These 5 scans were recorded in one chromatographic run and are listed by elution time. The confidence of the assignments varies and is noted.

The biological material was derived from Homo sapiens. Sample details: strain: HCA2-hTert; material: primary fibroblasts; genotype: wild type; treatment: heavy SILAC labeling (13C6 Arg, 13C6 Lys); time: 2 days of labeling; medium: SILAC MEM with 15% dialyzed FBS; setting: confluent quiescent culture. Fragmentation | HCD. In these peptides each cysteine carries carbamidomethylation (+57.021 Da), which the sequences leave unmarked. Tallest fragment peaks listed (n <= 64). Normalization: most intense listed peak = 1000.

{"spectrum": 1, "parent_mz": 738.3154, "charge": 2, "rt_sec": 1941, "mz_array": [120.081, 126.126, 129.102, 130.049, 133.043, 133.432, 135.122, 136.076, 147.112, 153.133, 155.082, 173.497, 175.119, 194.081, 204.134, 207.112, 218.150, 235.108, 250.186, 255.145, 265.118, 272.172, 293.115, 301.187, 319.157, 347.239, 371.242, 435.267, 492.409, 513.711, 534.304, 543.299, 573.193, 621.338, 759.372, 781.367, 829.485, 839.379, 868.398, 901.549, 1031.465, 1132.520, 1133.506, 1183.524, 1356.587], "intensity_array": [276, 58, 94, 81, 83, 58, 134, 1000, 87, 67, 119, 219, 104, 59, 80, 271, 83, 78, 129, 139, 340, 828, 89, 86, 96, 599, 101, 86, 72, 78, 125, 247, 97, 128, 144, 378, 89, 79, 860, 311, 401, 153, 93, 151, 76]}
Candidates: {"NGN(+0.98)GTYSCSYVPR": "50%", "N(+0.98)GNGTYSCSYVPR": "45%"}
Peak annotations, assuming the first:
ion	m/z
immonium C(cam)	133.043
immonium Y	136.076
y1	175.119
y2-NH3	255.145
TY internal	265.118
y2	272.172
y3	371.242
y4	534.304
y5	621.338
y6	781.367
y7	868.398
y8	1031.465
y9	1132.520

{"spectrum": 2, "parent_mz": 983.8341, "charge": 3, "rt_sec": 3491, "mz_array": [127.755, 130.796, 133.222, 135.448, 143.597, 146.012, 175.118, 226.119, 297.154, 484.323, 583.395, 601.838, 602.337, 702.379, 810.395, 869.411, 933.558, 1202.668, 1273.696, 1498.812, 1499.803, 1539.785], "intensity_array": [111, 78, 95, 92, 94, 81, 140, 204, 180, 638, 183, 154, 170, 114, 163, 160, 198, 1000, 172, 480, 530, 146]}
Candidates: {"SGPSPGEGISPQSAQAPQAPGDNHVVPVLR": "90%"}
Modifications: none
Mass error: +2.2 ppm
Intensity explained: 81%
Peak annotations:
ion	m/z
y1	175.118
PQ internal	226.119
QAP internal	297.154
y4	484.323
y5	583.395
y11 2+	601.838
y11 2+ M+1	602.337
b10	869.411
y8	933.558
y11	1202.668
y12	1273.696
y14	1498.812
y14 M+1	1499.803

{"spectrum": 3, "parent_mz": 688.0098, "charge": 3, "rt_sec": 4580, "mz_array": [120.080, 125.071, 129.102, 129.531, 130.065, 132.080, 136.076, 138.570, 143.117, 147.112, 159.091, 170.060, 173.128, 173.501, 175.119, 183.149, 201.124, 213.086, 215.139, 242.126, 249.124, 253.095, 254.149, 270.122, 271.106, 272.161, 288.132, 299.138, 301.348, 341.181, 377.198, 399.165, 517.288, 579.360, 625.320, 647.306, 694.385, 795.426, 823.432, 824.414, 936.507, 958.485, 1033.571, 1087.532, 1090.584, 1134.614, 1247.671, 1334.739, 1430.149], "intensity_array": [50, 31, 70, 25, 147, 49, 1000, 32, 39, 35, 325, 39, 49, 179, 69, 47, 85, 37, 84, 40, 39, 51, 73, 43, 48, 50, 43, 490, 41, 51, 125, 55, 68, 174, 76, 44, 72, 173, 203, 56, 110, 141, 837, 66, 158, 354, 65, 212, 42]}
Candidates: {"YYGGESASITPLEDLYKR": "90%"}
Modifications: none
Mass error: +1.0 ppm
Intensity explained: 61%
Peak annotations:
ion	m/z
immonium Y	136.076
SI-CO internal	173.128
y1	175.119
SI internal	201.124
IT internal	215.139
ASI-H2O internal	254.149
ASI internal	272.161
a2	299.138
y8 2+	517.288
y4	579.360
y5	694.385
y6	823.432
y7	936.507
y8	1033.571
y9	1134.614
y11	1334.739

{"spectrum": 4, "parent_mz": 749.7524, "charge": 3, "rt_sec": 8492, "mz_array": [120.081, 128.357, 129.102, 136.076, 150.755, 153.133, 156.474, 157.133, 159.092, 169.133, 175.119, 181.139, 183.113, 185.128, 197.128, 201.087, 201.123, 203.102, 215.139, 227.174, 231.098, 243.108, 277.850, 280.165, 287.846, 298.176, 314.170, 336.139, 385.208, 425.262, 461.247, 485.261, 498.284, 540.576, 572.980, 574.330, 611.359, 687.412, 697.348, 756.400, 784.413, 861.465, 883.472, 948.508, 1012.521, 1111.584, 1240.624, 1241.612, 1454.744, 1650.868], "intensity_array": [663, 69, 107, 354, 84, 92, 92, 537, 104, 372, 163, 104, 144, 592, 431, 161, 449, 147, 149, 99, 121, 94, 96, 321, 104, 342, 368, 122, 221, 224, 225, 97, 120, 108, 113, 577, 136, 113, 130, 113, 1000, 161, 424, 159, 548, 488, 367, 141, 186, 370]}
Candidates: {"ALEALVPVTIEVEVPFDLHR": "99%"}
Modifications: none
Mass error: +1.9 ppm
Intensity explained: 69%
Peak annotations:
ion	m/z
immonium F	120.081
a2	157.133
VP-CO internal	169.133
y1	175.119
VT-H2O internal	183.113
b2	185.128
VP internal	197.128
EA internal	201.087
VT internal	201.123
TI internal	215.139
PVT-H2O internal	280.165
PVT internal	298.176
b3	314.170
b4	385.208
y3	425.262
b5	498.284
y6	784.413
y7	883.472
y8	1012.521
y9	1111.584
y10	1240.624
y12	1454.744
y14	1650.868

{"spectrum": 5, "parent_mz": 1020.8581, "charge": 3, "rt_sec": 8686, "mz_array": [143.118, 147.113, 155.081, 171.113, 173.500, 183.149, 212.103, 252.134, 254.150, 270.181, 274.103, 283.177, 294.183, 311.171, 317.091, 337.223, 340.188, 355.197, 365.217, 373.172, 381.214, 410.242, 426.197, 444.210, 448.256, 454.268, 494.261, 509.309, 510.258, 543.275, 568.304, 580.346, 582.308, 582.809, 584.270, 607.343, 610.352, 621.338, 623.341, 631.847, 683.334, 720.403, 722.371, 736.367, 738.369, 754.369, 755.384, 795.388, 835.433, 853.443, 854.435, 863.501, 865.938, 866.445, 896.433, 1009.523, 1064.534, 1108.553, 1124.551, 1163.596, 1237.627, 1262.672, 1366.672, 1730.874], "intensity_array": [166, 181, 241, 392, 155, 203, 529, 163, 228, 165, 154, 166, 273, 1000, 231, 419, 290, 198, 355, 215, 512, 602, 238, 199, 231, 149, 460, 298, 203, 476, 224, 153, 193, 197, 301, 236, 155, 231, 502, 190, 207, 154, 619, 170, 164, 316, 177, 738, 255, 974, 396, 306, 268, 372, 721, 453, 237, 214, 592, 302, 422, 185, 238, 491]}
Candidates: {"(+43.01)-VVVTGLTLVCSSAPGPLELDLTGDLESFK": "90%"}
Modifications: carbamylation on the N-terminus
Mass error: -6.9 ppm
Intensity explained: 38%
Peak annotations:
ion	m/z
y1	147.113
PGP internal	252.134
TGD internal	274.103
y2	294.183
PLE internal	340.188
PGPL internal	365.217
y3	381.214
PGPLE internal	494.261
y4	510.258
PGPLEL internal	607.343
y5	623.341
y6	738.369
y7	795.388
y16 2+	865.938
y16 2+ M+1	866.445
y8	896.433
y9	1009.523
y10	1124.551
y11	1237.627
y12	1366.672
y16	1730.874